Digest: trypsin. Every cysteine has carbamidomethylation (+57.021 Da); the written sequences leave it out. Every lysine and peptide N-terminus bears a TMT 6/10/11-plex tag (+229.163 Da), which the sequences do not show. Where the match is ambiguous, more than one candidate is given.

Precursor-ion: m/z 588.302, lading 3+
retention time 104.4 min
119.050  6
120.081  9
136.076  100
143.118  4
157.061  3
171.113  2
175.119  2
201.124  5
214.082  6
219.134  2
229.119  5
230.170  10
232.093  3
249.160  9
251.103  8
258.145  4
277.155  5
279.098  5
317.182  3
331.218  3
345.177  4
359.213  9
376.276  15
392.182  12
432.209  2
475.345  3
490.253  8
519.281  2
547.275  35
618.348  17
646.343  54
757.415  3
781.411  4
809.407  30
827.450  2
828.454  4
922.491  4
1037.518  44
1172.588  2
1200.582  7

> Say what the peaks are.
219.134 = y2; 359.213 = b1; 490.253 = b2; 547.275 = b3; 646.343 = b4; 809.407 = b5; 922.491 = b6; 1037.518 = b7; 1200.582 = b8; 201.124 = y2-H2O; 258.145 = y3-H2O; 345.177 = y4-H2O; 432.209 = y5-H2O; 331.218 = a1; 519.281 = a3; 618.348 = a4; 781.411 = a5; 1172.588 = a8; 143.118 = GL-CO internal; 171.113 = GL internal; 214.082 = SSG-H2O internal; 229.119 = LD internal; 232.093 = SSG internal; 249.160 = YL-CO internal; 251.103 = DY-CO internal; 277.155 = YL internal; 279.098 = DY internal; 392.182 = YLD internal; 136.076 = imm(Y); 230.170 = whole tag

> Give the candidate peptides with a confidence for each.
EMGVYLDYISSGLS
Confidence: 0.99

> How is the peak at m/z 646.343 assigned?
Assignment for m/z 646.343: b4, i.e. the first 4 residues (EMGV), charge 1+.

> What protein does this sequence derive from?
Allophycocyanin beta chain (apcB, P06113, Synechococcus sp.), residues 148 to 161.

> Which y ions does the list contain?
y2.

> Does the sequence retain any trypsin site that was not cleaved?
No.